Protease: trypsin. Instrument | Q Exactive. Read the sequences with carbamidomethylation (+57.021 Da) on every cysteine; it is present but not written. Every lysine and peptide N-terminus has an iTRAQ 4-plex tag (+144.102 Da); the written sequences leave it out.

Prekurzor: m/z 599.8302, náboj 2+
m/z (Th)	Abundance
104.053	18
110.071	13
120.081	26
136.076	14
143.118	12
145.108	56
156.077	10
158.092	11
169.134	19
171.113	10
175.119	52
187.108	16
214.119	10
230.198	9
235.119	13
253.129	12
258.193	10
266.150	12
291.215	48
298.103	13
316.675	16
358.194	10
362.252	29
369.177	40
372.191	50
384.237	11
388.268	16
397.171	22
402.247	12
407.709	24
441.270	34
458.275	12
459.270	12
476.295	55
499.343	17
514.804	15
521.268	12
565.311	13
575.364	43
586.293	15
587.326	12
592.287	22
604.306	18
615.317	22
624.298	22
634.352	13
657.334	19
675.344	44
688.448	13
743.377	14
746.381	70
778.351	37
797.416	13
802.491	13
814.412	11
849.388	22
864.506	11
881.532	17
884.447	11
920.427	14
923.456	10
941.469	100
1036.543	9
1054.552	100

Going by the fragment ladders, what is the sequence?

The precursor ion (m/z 599.8302, charge 2+) has a neutral mass of 1197.646 Da.

y ladder from the C-terminus, baseline water + proton = 19.018:
y1 175.119: +156.101 = R
y? 521.268: +346.149 = an unassigned stretch
y? 634.352: +113.084 = L/I
y? 797.416: +163.064 = Y
y? 884.447: +87.031 = S
y? 941.469: +57.022 = G
Going from the last y ion to the whole peptide (MH+): 257.18 = L/I with the terminal +144.10

b series from the N-terminal end, starting value H+ (1.007):
b1 258.193: +257.186 = L/I with the terminal +144.10
b3 402.247: +144.054 = a mass that would fit G + S
b4 565.311: +163.064 = Y

Combined: LGSYL<gap 346.149>R. These steps give only the mass of each gap. L stands for leucine or isoleucine, which have the same mass.

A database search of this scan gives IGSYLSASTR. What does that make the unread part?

SAST accounts for the 346.149 gap (calc. 346.149).
Total: 1197.648 Da calculated, 1197.646 Da from the precursor.

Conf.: very high, 99%
Assigned peaks: y1 = 175.119 | y5 = 521.268 | y6 = 634.352 | y7 = 797.416 | y8 = 884.447 | y9 = 941.469 | b1 = 258.193 | b3 = 402.247 | b4 = 565.311 | y1-17 = 158.092 | y9-18 = 923.456 | b3-18 = 384.237 | a1 = 230.198 | imm(Y) = 136.076 | tag ion = 145.108